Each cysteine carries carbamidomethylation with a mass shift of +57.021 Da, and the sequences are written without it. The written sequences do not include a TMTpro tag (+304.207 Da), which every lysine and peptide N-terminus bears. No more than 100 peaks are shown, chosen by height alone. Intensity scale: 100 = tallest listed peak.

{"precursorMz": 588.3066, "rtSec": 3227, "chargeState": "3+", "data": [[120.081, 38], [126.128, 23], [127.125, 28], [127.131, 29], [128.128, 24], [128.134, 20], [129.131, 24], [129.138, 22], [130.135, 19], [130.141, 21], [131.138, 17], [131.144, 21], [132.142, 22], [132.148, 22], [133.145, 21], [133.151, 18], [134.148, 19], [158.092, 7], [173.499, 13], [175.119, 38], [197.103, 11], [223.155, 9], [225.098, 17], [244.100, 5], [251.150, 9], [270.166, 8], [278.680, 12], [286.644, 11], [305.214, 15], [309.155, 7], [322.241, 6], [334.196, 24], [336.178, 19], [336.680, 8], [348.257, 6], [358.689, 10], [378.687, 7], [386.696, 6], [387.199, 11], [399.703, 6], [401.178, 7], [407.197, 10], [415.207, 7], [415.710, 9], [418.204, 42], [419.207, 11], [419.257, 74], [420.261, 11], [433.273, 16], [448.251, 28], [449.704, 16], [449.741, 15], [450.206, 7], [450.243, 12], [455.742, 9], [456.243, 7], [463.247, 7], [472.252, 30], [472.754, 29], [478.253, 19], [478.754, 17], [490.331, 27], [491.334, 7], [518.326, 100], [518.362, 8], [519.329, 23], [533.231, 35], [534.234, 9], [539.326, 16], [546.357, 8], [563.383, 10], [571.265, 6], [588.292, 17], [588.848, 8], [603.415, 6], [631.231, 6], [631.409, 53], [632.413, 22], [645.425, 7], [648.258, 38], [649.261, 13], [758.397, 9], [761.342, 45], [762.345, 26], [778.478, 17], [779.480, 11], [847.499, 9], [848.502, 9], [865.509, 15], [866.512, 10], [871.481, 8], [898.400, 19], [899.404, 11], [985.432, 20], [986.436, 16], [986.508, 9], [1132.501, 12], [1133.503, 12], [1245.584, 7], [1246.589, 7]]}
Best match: NVLFSHLDDNER
Posterior probability: 99%
Modifications: only the fixed ones | Bonds covered: 10 of 11 | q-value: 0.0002 | Precursor neutral mass: 1761.898 Da | Residues the ladder does not order: N10-E11
Explained peaks: 175.119 -> y1 | 418.204 -> y3 | 533.231 -> y4 | 648.258 -> y5 | 761.342 -> y6 | 898.400 -> y7 | 449.704 -> y7(2+) | 985.432 -> y8 | 1132.501 -> y9 | 1245.584 -> y10 | 419.257 -> b1 | 518.326 -> b2 | 631.409 -> b3 | 778.478 -> b4 | 865.509 -> b5 | 158.092 -> y1-17 | 401.178 -> y3-17 | 631.231 -> y5-17 | 847.499 -> b5-18 | 490.331 -> a2 | 603.415 -> a3 | 197.103 -> internal SH-28 | 223.155 -> internal HL-28 | 225.098 -> internal SH | 251.150 -> internal HL | 120.081 -> immonium F | 305.214 -> cleaved tag | 126.128 -> reporter ion | 127.125 -> reporter ion | 127.131 -> reporter ion | 128.128 -> reporter ion | 128.134 -> reporter ion | 129.131 -> reporter ion | 129.138 -> reporter ion | 130.135 -> reporter ion | 130.141 -> reporter ion | 131.138 -> reporter ion | 131.144 -> reporter ion | 132.142 -> reporter ion | 132.148 -> reporter ion | 133.145 -> reporter ion | 133.151 -> reporter ion | 134.148 -> reporter ion | 419.207 -> y3 13C | 420.261 -> b1 13C | 450.206 -> y7(2+) 13C | 491.334 -> a2 13C | 519.329 -> b2 13C | 534.234 -> y4 13C | 632.413 -> b3 13C | 649.261 -> y5 13C | 762.345 -> y6 13C | 779.480 -> b4 13C | 848.502 -> b5-18 13C | 866.512 -> b5 13C | 899.404 -> y7 13C | 986.436 -> y8 13C | 1133.503 -> y9 13C | 1246.589 -> y10 13C

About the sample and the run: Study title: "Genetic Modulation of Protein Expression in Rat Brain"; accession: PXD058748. Source species: Rattus norvegicus. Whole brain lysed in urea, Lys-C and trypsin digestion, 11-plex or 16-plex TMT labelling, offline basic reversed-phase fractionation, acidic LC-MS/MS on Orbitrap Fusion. Experimental condition: material: whole brain. Proteolysis: trypsin. Instrument and fragmentation method: Orbitrap Fusion, HCD.